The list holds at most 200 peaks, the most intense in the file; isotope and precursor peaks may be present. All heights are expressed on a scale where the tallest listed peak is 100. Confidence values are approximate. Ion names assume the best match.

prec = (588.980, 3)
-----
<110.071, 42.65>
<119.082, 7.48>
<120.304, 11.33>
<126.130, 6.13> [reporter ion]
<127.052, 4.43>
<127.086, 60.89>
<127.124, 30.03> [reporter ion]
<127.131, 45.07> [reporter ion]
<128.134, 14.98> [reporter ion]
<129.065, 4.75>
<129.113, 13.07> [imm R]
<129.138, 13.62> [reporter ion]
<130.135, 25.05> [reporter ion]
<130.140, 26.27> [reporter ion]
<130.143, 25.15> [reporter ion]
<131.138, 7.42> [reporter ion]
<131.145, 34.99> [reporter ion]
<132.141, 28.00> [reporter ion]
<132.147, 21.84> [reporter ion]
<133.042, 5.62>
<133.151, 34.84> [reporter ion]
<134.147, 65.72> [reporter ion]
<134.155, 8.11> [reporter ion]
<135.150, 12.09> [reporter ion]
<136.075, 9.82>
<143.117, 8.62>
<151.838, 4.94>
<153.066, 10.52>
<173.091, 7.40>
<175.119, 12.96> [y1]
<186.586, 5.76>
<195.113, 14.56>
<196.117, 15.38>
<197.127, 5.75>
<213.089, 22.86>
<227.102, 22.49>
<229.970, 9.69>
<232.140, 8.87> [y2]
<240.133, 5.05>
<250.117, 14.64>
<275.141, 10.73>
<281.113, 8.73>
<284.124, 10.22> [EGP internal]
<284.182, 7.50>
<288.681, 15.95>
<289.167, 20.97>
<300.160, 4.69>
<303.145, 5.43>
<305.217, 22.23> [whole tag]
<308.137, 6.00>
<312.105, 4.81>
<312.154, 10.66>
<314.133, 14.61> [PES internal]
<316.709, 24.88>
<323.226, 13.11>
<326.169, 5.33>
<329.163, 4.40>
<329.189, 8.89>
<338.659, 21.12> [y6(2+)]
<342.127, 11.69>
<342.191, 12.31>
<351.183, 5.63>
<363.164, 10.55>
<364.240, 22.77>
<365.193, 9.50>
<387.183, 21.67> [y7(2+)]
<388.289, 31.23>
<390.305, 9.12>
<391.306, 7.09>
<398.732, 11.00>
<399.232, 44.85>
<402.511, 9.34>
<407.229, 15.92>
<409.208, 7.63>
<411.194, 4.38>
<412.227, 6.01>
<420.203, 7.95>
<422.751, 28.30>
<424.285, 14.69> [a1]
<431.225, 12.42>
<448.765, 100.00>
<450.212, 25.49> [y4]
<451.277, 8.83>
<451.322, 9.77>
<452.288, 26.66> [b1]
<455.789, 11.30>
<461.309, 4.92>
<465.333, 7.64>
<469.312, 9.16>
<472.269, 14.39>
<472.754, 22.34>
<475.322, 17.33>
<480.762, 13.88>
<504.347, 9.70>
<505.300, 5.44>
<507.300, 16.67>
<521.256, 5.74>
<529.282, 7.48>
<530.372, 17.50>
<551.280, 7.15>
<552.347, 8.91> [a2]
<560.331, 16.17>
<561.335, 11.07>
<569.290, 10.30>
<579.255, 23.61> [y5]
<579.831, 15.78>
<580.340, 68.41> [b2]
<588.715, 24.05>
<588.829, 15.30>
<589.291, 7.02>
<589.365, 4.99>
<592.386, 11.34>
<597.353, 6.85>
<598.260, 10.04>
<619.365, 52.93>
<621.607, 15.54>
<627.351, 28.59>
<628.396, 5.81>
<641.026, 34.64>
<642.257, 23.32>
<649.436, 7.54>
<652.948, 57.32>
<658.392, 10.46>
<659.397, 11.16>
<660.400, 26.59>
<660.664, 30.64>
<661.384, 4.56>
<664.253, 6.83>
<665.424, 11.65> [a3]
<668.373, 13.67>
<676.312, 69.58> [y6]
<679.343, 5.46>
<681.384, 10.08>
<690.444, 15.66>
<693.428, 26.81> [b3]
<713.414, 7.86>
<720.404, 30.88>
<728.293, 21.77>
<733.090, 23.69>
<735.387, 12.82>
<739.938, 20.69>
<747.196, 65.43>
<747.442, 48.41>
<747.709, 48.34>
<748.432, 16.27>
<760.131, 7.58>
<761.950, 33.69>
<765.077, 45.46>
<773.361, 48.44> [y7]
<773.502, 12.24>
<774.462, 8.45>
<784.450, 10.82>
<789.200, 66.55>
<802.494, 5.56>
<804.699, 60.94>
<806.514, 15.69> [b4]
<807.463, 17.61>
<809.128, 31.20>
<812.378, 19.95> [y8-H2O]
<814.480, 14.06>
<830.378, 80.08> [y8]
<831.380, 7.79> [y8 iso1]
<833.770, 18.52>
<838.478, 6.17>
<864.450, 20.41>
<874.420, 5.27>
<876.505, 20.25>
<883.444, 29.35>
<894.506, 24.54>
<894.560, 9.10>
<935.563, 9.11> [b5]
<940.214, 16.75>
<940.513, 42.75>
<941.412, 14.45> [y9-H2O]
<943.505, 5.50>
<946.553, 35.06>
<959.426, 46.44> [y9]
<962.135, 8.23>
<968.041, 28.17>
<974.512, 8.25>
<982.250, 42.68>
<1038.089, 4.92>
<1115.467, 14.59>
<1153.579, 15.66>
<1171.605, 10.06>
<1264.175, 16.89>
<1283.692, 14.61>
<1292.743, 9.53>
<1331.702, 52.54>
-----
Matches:
* (+304.21)-FQLLEGPPESMGR [0.99]
Formula: C72[13C]7H126N18[15N]2O23S
Cleavages seen: 11 of 12
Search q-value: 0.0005
Source protein: Rab GDP dissociation inhibitor alpha (GDI1, P31150)
Position in protein: 56-68
Neutral mass: 1763.918 Da

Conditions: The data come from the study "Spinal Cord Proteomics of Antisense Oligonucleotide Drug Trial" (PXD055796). Organism(s): Homo sapiens. Conditions of this sample: run type: fraction series; material: spinal cord tissue; extract: high-pH reversed-phase peptide fraction; fraction: 06. Proteolysis was carried out with trypsin. Spectra were acquired by HCD fragmentation; the instrument was Orbitrap Astral.